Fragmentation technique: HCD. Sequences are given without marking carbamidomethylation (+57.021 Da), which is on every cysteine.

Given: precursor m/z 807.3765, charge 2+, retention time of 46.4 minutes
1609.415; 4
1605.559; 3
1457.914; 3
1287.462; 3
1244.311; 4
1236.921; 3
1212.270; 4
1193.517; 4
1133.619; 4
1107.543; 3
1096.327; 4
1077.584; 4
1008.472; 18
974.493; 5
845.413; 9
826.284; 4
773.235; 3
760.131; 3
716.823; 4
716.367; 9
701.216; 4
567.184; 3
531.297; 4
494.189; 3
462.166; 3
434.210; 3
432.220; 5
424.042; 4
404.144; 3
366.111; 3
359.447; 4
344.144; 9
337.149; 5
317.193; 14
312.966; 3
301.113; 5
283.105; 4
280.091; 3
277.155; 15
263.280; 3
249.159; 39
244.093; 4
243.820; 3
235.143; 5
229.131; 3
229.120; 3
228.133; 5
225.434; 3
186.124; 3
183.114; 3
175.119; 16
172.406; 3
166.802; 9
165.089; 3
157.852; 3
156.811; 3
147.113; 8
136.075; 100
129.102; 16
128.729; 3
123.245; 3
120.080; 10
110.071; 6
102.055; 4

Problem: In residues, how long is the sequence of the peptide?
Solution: Length: 14 residues.

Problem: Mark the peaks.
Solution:
y1: 175.12
y3: 317.19
y4: 432.22
y7: 716.37
y8: 845.41
y9: 1008.47
y10: 1107.54
b2: 277.16
y2-NH3: 229.13
a2: 249.16
internal LD: 229.12
internal EN: 244.09
internal LDD: 344.14
imm(E): 102.06
imm(Y): 136.08

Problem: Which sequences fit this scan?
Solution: YLDDVYENAVDAAR
Confidence: almost certain

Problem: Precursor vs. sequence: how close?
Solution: The m/z should be 807.3757 in theory, so the error is +0.9 ppm.

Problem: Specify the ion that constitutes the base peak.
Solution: The ion at m/z 136.075 is imm(Y), corresponding to the immonium ion of tyrosine.

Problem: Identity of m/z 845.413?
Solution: For m/z 845.413, the assignment is y8: the last 8 residues (ENAVDAAR), charge 1+.

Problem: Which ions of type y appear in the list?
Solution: y1, y3, y4, y7, y8, y9 and y10.